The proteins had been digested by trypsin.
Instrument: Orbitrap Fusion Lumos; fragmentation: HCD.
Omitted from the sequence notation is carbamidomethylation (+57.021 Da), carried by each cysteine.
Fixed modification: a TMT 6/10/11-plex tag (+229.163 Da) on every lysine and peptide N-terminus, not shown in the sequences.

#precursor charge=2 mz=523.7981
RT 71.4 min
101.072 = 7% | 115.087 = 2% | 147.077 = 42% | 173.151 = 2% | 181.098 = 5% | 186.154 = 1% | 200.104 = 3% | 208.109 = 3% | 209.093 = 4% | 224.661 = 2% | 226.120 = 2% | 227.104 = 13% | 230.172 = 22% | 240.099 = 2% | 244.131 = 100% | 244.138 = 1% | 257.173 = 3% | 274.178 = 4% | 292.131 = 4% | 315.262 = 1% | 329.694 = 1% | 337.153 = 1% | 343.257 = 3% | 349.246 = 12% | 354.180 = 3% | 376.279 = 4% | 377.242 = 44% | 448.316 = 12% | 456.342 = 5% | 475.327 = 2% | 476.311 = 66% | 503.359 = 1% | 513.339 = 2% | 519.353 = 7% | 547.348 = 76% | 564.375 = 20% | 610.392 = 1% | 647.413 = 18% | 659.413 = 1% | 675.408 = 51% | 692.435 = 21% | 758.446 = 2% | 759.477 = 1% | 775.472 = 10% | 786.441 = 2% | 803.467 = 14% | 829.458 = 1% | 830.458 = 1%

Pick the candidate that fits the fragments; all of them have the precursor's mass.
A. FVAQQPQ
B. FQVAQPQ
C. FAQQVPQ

It's A: FVAQQPQ. Matched b and y ions stand at 7 for A, 5 for B and 4 for C.

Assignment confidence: firm
Annotation: 147.077 y1 +Q | 244.131 y2 +P | 377.242 b1 +F | 476.311 b2 +V | 547.348 b3 +A | 675.408 b4 +Q | 803.467 b5 +Q | 226.120 y2-H2O | 227.104 y2-NH3 | 354.180 y3-H2O | 786.441 b5-NH3 | 349.246 a1 | 448.316 a2 | 519.353 a3 | 647.413 a4 | 775.472 a5 | 200.104 internal AQ | 101.072 imm Q | 230.172 intact tag